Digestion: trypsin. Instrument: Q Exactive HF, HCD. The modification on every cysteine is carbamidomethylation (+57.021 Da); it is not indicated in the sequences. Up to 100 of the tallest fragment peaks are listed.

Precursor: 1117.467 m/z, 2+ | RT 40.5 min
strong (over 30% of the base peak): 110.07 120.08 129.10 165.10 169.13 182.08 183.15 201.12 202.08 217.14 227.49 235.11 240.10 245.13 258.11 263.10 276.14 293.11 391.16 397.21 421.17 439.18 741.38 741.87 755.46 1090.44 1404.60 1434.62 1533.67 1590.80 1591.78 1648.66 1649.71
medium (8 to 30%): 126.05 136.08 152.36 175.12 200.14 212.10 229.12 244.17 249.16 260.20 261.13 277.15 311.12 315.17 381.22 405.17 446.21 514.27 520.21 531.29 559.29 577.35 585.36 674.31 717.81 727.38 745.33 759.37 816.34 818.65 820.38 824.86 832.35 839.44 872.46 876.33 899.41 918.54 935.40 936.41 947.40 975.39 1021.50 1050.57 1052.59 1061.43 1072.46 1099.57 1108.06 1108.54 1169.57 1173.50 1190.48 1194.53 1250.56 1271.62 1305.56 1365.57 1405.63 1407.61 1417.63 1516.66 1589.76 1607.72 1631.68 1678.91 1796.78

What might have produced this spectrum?
  LMSNLDCNKDNEVDFQEY, probability 99%

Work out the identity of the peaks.
imm F 120.08; imm Y 136.08; y1 182.08; a2 217.14; b2 245.13; y2-18 293.11; y2 311.12; internal SNL 315.17; internal DFQ 391.16; internal FQE 405.17; y3-18 421.17; y3 439.18; b4 446.21; a5 531.29; b5 559.29; b6 674.31; b12^2 717.81; b7-18 816.34; b14^2 824.86; b10-18 1173.50; b11 1305.56; b12 1434.62; b13-17 1516.66; b13 1533.67; b14-17 1631.68; b14 1648.66